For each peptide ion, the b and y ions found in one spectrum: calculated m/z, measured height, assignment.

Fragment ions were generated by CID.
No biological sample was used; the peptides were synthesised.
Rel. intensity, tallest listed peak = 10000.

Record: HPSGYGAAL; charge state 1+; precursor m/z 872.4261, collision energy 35
638.3144 <10000> [y7]
735.3672 <8198> [y8]
741.3315 <3000> [b8]
274.1761 <2100> [y3]
670.2944 <1700> [b7]
551.2824 <1300> [y6]
494.2609 <600> [y5]
542.2358 <400> [b5]
331.1976 <300> [y4]
599.2573 <300> [b6]

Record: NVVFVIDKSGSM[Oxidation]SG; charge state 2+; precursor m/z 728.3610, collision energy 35
897.3982 <10000> [y9]
784.3141 <7002> [y8]
1143.5350 <6699> [y11]
559.3239 <5298> [b5]
996.4666 <4900> [y10]
672.4079 <4299> [b6]
690.8450 <4299> [b13 2+]
1002.5618 <3899> [b9]
313.1870 <3501> [b3]
460.2554 <3501> [b4]
647.3290 <3201> [b12 2+]
669.2872 <3000> [y7]
541.1923 <2900> [y6]
1059.5834 <2900> [b10]
915.5298 <2700> [b8]
1242.6035 <2600> [y12]
787.4349 <2300> [b7]
621.8054 <2100> [y12 2+]
454.1602 <1400> [y5]
1146.6154 <1400> [b11]
397.1388 <1100> [y4]
1293.6508 <600> [b12]
214.1186 <500> [b2]
310.1067 <500> [y3]
573.8113 <400> [b11 2+]
572.2712 <300> [y11 2+]
671.3396 <200> [y13 2+]

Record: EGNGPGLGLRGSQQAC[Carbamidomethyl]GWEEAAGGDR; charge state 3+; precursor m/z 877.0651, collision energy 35
1002.9507 <10000> [y19 2+]
804.3483 <5000> [y8]
1136.5298 <4700> [y22 2+]
1047.4490 <4399> [y10]
1207.4796 <3501> [y11]
675.3057 <2900> [y7]
1165.0405 <2400> [y23 2+]
404.1888 <2100> [y4]
546.2631 <2100> [y6]
475.2259 <1899> [y5]
990.4276 <1801> [y9]
1278.5167 <1700> [y12]
913.4236 <1600> [b18 2+]
1113.5033 <1500> [b22 2+]
917.8979 <1400> [y17 2+]
676.3393 <1300> [b14 2+]
1042.4662 <1300> [b20 2+]
791.8732 <1200> [b16 2+]
839.8474 <1200> [y16 2+]
1059.4927 <1200> [y20 2+]
974.4399 <1100> [y18 2+]
977.9449 <1100> [b19 2+]
604.2435 <1000> [y11 2+]
703.7913 <1000> [y13 2+]
1077.9847 <900> [b21 2+]
711.8578 <800> [b15 2+]
1088.0034 <800> [y21 2+]
476.2540 <600> [b10 2+]
811.3366 <600> [y15 2+]
820.3839 <600> [b17 2+]
1095.5542 <600> [b12]
1228.0382 <600> [b25 2+]
767.8206 <500> [y14 2+]
951.5007 <500> [b10]
1223.6127 <500> [b13]
1406.5753 <500> [y13]
495.7174 <400> [y9 2+]
347.1674 <300> [y3]
1008.5221 <300> [b11]
1351.6713 <300> [b14]
1422.7084 <300> [b15]
1621.6660 <300> [y15]
358.1357 <200> [b4]
524.2281 <200> [y10 2+]
548.2807 <200> [b12 2+]
639.7620 <200> [y12 2+]
1222.0620 <200> [y24 2+]
612.3100 <100> [b13 2+]
1170.5248 <100> [b24 2+]

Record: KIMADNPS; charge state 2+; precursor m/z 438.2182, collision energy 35
673.3338 <10000> [b6]
203.1026 <6802> [y2]
373.2268 <4399> [b3]
503.2096 <4199> [y5]
559.2908 <4199> [b5]
432.1725 <3999> [y4]
317.1456 <3301> [y3]
385.6969 <2000> [b7 2+]
634.2501 <1400> [y6]
444.2639 <800> [b4]
242.1863 <700> [b2]
337.1705 <500> [b6 2+]
747.3342 <300> [y7]

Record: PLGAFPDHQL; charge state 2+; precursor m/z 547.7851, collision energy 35
884.4261 <10000> [y8]
609.2991 <9702> [y5]
482.2378 <8901> [b9 2+]
486.2711 <5898> [b5]
756.3675 <5200> [y6]
339.2027 <3201> [b4]
211.1441 <2600> [b2]
835.4097 <2500> [b8]
268.1656 <2000> [b3]
397.2194 <1300> [y3]
698.3508 <1000> [b7]
827.4046 <900> [y7]
997.5101 <900> [y9]
499.2587 <600> [y9 2+]
260.1605 <500> [y2]
512.2463 <500> [y4]
418.2085 <400> [b8 2+]
583.3239 <300> [b6]
378.6874 <200> [y6 2+]

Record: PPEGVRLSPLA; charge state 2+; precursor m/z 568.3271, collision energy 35
519.8007 <10000> [y10 2+]
523.8033 <4399> [b10 2+]
1038.5942 <3301> [y10]
812.4988 <2000> [y8]
941.5414 <1801> [y9]
418.7349 <1700> [b8 2+]
300.1918 <1100> [y3]
749.4304 <1100> [b7]
836.4625 <1000> [b8]
467.2613 <800> [b9 2+]
656.4090 <800> [y6]
500.3079 <600> [y5]
480.2453 <500> [b5]
324.1554 <400> [b3]
375.2189 <400> [b7 2+]
387.2238 <400> [y4]
636.3464 <400> [b6]
755.4774 <400> [y7]
195.1128 <200> [b2]
203.1390 <200> [y2]
318.6768 <200> [b6 2+]
381.1768 <200> [b4]
471.2744 <200> [y9 2+]
933.5153 <200> [b9]

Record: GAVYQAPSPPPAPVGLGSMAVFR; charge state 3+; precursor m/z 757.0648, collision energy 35
767.3868 <10000> [y7]
937.4924 <4900> [y9]
567.3104 <4099> [y11 2+]
710.3654 <3899> [y6]
875.9691 <3301> [y18 2+]
1136.5735 <3301> [b12]
492.2929 <3101> [y4]
880.4709 <3101> [y8]
1021.5300 <2700> [y20 2+]
590.2933 <2600> [b6]
840.4505 <2300> [y17 2+]
421.2558 <2200> [y3]
748.4081 <2200> [y15 2+]
623.3334 <2000> [y5]
699.8818 <1801> [y14 2+]
939.9984 <1700> [y19 2+]
322.1874 <1300> [y2]
1133.6135 <1300> [y11]
519.2562 <1100> [b5]
871.4308 <1000> [b9]
687.3461 <800> [b7]
1036.5608 <800> [y10]
391.1976 <600> [b4]
791.9241 <600> [y16 2+]
469.2498 <500> [y9 2+]
651.3553 <400> [y13 2+]
1332.6947 <400> [b14]
602.8290 <300> [y12 2+]
228.1343 <200> [b3]
312.1703 <200> [y5 2+]
440.7391 <200> [y8 2+]
518.7841 <200> [y10 2+]
774.3781 <200> [b8]
968.4836 <200> [b10]
1071.0642 <200> [y21 2+]
1204.6506 <200> [y12]
1065.5364 <100> [b11]